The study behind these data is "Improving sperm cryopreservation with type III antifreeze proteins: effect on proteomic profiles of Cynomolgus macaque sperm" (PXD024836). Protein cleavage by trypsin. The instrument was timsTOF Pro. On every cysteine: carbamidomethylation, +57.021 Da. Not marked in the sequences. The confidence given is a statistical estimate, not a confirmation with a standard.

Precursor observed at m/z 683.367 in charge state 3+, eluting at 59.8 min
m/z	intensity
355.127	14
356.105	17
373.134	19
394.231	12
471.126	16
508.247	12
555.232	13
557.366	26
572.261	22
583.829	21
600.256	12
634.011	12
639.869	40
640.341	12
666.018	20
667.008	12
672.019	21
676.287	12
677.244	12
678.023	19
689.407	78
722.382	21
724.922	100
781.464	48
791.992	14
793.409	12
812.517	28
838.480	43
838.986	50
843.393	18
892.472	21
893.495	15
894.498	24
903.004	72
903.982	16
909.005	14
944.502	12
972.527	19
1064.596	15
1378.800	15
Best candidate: DQENLAVITDHGVVPLLSK
P(correct): 0.99
PTMs: none; Formula: C90H150N24O30; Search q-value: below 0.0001; Observed mass: 2047.079 Da; Order not fixed by the main ion series: D1-Q2, I8-T9, D10-H11, G12-V14, P15-K19
Assigned peaks:
mz,ion
355.127,b3-H2O
356.105,b3-NH3
373.134,b3
557.366,y5
572.261,a5
600.256,b5
639.869,y12^2
689.407,y13^2
724.922,y14^2
781.464,y15^2
812.517,y8
838.480,y16^2
838.986,y16^2 M+1
894.498,y17-NH3^2
903.004,y17^2
1064.596,y10